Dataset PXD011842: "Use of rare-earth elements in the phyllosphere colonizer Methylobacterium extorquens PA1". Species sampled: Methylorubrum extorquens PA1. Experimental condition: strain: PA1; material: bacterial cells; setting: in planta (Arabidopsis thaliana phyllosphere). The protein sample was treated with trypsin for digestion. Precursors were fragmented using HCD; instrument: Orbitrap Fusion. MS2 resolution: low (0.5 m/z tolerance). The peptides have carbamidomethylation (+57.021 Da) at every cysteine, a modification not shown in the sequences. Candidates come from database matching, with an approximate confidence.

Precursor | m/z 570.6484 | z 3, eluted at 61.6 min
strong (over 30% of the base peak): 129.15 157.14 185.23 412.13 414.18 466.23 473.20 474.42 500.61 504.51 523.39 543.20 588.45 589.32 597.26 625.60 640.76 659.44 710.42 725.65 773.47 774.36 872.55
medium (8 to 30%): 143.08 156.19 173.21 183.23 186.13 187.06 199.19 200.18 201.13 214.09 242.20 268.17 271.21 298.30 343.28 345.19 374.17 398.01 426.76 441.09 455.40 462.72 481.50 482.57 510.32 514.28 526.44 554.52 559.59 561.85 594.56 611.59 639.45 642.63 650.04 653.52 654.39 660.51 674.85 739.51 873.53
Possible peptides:
1) AILQAAAAQVNADVQAR | 99%
Modified residues: none; Mass error: +0.8 ppm; Explained intensity: 31%; Residues the ladder does not order: A1-I2, Q4-A7, D13-V14, Q15-R17
Matched peaks:
374.17  y3
588.45  y5
659.44  y6
773.47  y7
872.55  y8
185.23  b2
298.30  b3
639.45  b7
710.42  b8
526.44  b11++
561.85  b12++
157.14  y1-H2O or a2
660.51  y6 iso1
774.36  y7 iso1
873.53  y8 iso1